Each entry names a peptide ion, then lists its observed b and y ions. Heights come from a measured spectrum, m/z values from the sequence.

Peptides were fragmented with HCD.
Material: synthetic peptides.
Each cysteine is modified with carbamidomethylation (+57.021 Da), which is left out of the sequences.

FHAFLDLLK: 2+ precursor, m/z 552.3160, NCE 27
mz 819.497 abund 1.00 y(7)
mz 285.135 abund 0.93 b(2)
mz 478.782 abund 0.74 y(8)++
mz 748.460 abund 0.21 y(6)
mz 356.172 abund 0.19 b(3)
mz 147.113 abund 0.16 y(1)
mz 844.435 abund 0.13 b(7)
mz 373.281 abund 0.12 y(3)
mz 731.351 abund 0.10 b(6)
mz 957.519 abund 0.08 b(8)
mz 260.197 abund 0.06 y(2)
mz 601.392 abund 0.05 y(5)
mz 488.308 abund 0.04 y(4)
mz 503.240 abund 0.03 b(4)
mz 616.324 abund 0.02 b(5)
mz 956.556 abund 0.02 y(8)

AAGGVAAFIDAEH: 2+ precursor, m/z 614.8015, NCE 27
mz 873.410 abund 1.00 y(8)
mz 802.373 abund 0.54 y(7)
mz 356.193 abund 0.48 b(5)
mz 257.124 abund 0.45 b(4)
mz 731.336 abund 0.45 y(6)
mz 584.267 abund 0.30 y(5)
mz 427.230 abund 0.22 b(6)
mz 471.183 abund 0.22 y(4)
mz 143.081 abund 0.21 b(2)
mz 156.077 abund 0.18 y(1)
mz 1086.521 abund 0.16 y(11)
mz 200.103 abund 0.12 b(3)
mz 972.479 abund 0.10 y(9)
mz 285.119 abund 0.08 y(2)
mz 356.156 abund 0.08 y(3)
mz 498.267 abund 0.08 b(7)
mz 1029.500 abund 0.05 y(10)
mz 366.172 abund 0.03 y(6)++
mz 437.209 abund 0.03 y(8)++
mz 579.283 abund 0.03 y(12)++
mz 645.336 abund 0.03 b(8)
mz 543.764 abund 0.02 y(11)++
mz 758.420 abund 0.02 b(9)
mz 944.484 abund 0.02 b(11)
mz 486.743 abund 0.01 y(9)++

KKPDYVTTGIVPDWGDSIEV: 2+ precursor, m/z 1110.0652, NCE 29
mz 1202.678 abund 1.00 b(11)
mz 1017.452 abund 0.70 y(9)
mz 1103.609 abund 0.39 b(10)
mz 930.462 abund 0.33 b(17)++
mz 987.004 abund 0.26 b(18)++
mz 1051.526 abund 0.26 b(19)++
mz 731.409 abund 0.17 b(6)
mz 1116.521 abund 0.17 y(10)
mz 805.373 abund 0.13 y(7)
mz 257.197 abund 0.11 b(2)
mz 469.277 abund 0.09 b(4)
mz 886.946 abund 0.09 b(16)++
mz 1414.758 abund 0.09 b(13)
mz 829.433 abund 0.07 b(15)++
mz 832.456 abund 0.07 b(7)
mz 933.504 abund 0.07 b(8)
mz 247.129 abund 0.04 y(2)
mz 800.922 abund 0.04 b(14)++

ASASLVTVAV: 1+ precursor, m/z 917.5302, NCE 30
mz 430.230 abund 1.00 b(5)
mz 529.298 abund 0.57 b(6)
mz 630.346 abund 0.40 b(7)
mz 317.146 abund 0.29 b(4)
mz 159.076 abund 0.14 b(2)
mz 189.123 abund 0.14 y(2)
mz 729.414 abund 0.14 b(8)
mz 230.114 abund 0.12 b(3)
mz 389.239 abund 0.08 y(4)

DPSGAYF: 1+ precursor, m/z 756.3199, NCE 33
mz 428.178 abund 1.00 b(5)
mz 400.187 abund 0.39 y(3)
mz 357.140 abund 0.33 b(4)
mz 591.241 abund 0.22 b(6)
mz 329.150 abund 0.21 y(2)
mz 213.087 abund 0.13 b(2)
mz 300.119 abund 0.12 b(3)
mz 166.086 abund 0.04 y(1)